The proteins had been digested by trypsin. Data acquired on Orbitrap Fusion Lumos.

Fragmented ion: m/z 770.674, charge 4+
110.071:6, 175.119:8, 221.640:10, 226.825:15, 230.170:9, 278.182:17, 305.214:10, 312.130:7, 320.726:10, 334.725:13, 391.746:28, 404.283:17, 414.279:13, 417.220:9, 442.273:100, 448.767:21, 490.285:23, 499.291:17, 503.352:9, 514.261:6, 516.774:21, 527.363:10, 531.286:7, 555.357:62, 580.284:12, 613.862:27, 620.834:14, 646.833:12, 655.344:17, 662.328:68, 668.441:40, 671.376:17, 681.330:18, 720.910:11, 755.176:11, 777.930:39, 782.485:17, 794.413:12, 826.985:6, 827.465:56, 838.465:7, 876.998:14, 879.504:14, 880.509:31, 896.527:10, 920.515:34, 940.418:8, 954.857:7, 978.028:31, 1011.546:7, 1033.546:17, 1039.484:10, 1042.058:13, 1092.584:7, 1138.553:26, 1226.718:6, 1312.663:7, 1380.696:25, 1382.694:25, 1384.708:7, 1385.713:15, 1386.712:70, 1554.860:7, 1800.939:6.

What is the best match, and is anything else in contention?
  (tmtpro)-HIINNTQDSVVNVDK(tmtpro)LTYAGNR	99%

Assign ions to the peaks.
| m/z | ion |
|---|---|
| 442.273 | b1 |
| 555.357 | b2 |
| 827.465 | y12++ |
| 668.441 | b3 |
| 777.930 | y11++ |
| 920.515 | y14++ |
| 978.028 | y15++ |
| 391.746 | b4++ |
| 613.862 | y8++ |
| 490.285 | b6-H2O++ |
| 448.767 | b5++ |
| 681.330 | y6 |
| 655.344 | b9-H2O++ |
| 671.376 | y9++ |
| 782.485 | b4 |
| 278.182 | b2++ |
| 1033.546 | y16-NH3++ |
| 499.291 | b6++ |
| 876.998 | y13++ |
| 620.834 | b8++ |
| 879.504 | b5-NH3 |
| 334.725 | b3++ |
| 414.279 | a1 |
| 1042.058 | y16++ |
| 794.413 | y7 |
| 580.284 | y5 |
| 720.910 | y10++ |
| 527.363 | a2 |
| 221.640 | b1++ |
| 305.214 | intact tag |
| 896.527 | b5 |
| 417.220 | y4 |
| 175.119 | y1 |
| 1092.584 | y17++ |
| 1554.860 | y11 |
| 1226.718 | y8 |
| 110.071 | immonium H |
Likely co-fragmented peptide: (tmtpro)-VVVYDMPGTTR [z=2] - b2 503.352, y5 531.286, y6 662.328, b5 880.509, y8 940.418, b6 1011.546, y9 1039.484, y10 1138.553